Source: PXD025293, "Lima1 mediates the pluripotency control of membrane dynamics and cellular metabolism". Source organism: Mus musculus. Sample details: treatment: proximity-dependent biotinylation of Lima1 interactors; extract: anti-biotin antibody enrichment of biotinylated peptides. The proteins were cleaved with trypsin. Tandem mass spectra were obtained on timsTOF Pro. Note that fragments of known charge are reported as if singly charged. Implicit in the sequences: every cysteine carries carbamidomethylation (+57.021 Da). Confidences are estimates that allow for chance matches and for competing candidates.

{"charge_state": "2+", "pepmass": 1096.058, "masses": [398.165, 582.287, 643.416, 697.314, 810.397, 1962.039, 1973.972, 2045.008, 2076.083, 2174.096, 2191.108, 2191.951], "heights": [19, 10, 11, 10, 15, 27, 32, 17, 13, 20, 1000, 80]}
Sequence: DNPAIADIYTEHAHQVVVAK, 0.90
Molecular formula: C97H151N27O31 | Monoisotopic mass: 2190.1069 Da | Share of listed intensity explained: 92% | Cleavages seen: 9 of 19 | Protein match: WD repeat-containing protein 1 (Wdr1, O88342) | Precursor neutral mass: 2190.101 Da | Peptide ends: one end was not made by the enzyme | Order not shown by the fragments: P3-A4, I5-A6, Y9-H14, Q15-V18
Marked peaks: precursor (2191.108); b18 (1973.972); y18 (1962.039); b4 (398.165); b19 (2045.008); b8 (810.397); y19 (2076.083); y6 (643.416); b6 (582.287); b7 (697.314)